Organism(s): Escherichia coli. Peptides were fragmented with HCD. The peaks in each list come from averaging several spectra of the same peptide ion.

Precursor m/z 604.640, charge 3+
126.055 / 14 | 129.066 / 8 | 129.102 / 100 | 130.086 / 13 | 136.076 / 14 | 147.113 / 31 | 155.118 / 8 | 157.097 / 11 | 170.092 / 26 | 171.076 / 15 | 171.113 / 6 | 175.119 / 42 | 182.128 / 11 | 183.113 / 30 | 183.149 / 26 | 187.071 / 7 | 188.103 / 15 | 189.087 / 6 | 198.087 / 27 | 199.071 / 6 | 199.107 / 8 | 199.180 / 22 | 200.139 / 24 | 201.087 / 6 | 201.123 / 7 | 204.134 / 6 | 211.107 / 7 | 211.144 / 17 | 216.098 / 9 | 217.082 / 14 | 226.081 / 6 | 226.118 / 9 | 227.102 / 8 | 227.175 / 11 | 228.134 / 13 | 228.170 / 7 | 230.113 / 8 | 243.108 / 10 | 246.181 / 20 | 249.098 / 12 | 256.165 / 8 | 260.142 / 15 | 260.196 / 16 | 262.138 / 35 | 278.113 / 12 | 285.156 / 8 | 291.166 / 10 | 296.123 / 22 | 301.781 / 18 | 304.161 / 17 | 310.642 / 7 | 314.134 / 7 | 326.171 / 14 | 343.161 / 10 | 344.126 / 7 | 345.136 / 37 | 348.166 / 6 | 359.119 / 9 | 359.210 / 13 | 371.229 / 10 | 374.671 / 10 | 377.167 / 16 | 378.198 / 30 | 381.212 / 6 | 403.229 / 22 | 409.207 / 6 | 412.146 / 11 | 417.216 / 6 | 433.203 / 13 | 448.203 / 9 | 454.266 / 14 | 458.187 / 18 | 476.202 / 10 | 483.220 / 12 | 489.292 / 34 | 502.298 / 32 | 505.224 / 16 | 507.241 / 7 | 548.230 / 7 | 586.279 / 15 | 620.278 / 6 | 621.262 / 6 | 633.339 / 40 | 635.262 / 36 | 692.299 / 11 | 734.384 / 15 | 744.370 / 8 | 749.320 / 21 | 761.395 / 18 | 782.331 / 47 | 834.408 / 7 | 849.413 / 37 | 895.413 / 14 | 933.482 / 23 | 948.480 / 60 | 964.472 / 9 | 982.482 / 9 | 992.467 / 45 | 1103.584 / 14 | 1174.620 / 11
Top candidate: QVGTDHAGIATQMVVER
Probability: 99%
Modified residues: none
Molecular formula: C75H126N24O26S
Calculated monoisotopic mass: 1810.8996 Da
Share of listed intensity explained: 21%
Protein: Valine--tRNA ligase (valS, P07118)
Organism: Escherichia coli
Order taken from the database: Q1-V2, T4-H6, G8-I9, A10-T11
Peak identities:
- y(1), 175.119
- y(5), 633.339
- y(4), 502.298
- a(2), 200.139
- y(8), 933.482
- y(3), 403.229
- b(8)-NH3, 749.320
- y(6), 761.395
- y(2), 304.161
- y(10), 1103.584
- b(2), 228.134
- b(5)-H2O, 483.220
- y(11), 1174.620
- b(7)-NH3, 692.299
- b(8)-H2O^2+, 374.671
- y(6)-NH3, 744.370
- b(3), 285.156
- b(6)-H2O^2+, 310.642
- b(2)-NH3, 211.107
- b(6)-H2O, 620.278
- b(6)-NH3, 621.262